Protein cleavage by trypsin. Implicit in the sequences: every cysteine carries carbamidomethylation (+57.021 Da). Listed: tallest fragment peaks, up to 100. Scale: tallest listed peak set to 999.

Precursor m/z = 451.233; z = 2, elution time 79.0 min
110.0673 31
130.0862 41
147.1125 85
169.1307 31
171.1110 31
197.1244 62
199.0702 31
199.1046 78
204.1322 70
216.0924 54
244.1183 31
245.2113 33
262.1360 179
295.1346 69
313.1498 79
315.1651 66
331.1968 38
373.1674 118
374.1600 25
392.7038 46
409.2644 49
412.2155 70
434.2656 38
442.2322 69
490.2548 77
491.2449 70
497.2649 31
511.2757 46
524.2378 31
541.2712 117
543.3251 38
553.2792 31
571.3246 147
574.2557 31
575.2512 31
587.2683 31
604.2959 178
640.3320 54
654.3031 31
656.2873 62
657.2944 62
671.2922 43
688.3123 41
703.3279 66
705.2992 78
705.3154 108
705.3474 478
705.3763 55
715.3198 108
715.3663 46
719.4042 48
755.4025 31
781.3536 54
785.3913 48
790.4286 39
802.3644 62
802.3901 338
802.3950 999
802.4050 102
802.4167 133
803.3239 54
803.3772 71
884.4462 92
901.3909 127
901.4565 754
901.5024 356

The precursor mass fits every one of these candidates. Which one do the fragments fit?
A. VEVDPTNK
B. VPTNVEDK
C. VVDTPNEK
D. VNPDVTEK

B

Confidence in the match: 99%
Ion assignments: 802.3950: y7; 705.3474: y6; 262.1360: y2; 604.2959: y5; 373.1674: y3-H2O; 147.1125: y1; 313.1498: int PTN; 490.2548: y4; 412.2155: b4; 442.2322: parent-H2O++; 315.1651: int TNV; 656.2873: int PTNVED; 640.3320: b6; 130.0862: y1-NH3; 688.3123: y6-NH3; 169.1307: a2; 587.2683: y5-NH3; 374.1600: y3-NH3